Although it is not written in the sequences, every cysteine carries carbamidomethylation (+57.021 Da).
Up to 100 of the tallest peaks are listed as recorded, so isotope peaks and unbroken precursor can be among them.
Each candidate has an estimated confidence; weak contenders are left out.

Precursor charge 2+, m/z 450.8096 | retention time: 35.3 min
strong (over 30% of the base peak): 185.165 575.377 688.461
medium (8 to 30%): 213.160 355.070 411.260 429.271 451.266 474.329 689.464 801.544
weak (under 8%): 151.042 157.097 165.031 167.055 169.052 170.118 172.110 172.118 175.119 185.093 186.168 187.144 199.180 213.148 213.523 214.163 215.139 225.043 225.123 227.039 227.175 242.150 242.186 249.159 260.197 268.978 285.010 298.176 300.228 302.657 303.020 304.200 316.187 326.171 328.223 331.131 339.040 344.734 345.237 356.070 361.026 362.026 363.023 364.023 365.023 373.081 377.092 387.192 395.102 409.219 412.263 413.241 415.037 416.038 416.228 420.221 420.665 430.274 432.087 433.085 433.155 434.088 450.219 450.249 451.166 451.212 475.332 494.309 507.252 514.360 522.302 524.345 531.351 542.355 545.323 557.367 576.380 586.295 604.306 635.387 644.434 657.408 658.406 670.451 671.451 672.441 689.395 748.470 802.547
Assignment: VIITK(hib)LK
Confidence: fair, 80%
Measured neutral mass: 899.605 Da
What each peak is: a2 (185.165) | a2 isotope (186.168) | internal IT-CO (187.144) | internal II-CO (199.180) | b2 (213.160) | b2 isotope (214.163) | internal IT (215.139) | internal II (227.175) | y2-H2O (242.186) | y2 (260.197) | internal TK(hib)-H2O (298.176) | internal K(hib)L-CO (300.228) | internal TK(hib) (316.187) | internal K(hib)L (328.223) | y5++ (344.734) | y5++ isotope (345.237) | internal ITK(hib)-H2O (411.260) | internal ITK(hib)-H2O isotope (412.263) | internal ITK(hib) (429.271) | internal ITK(hib) isotope (430.274) | y3 (474.329) | y3 isotope (475.332) | internal IITK(hib) (542.355) | y4-H2O (557.367) | y4 (575.377) | y4 isotope (576.380) | y5-H2O (670.451) | y5-H2O isotope (671.451) | y5 (688.461) | y5 isotope (689.464) | y6 (801.544) | y6 isotope (802.547)

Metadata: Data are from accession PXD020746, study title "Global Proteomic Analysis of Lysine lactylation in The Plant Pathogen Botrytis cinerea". Proteome-wide survey of lysine lactylation in the necrotrophic plant pathogen Botrytis cinerea. Mycelial proteins from a pooled set of cultures were digested, lactylated peptides were enriched with a pan anti-lactyllysine antibody and identified by LC-MS/MS; there is no comparison between conditions. The sample: organism: Botrytis cinerea; strain: B05.10; material: mycelium; genotype: wild type; medium: YEPD; extract: anti-lactyllysine enriched tryptic peptides. Protease: trypsin. Acquired on Q Exactive HF with HCD.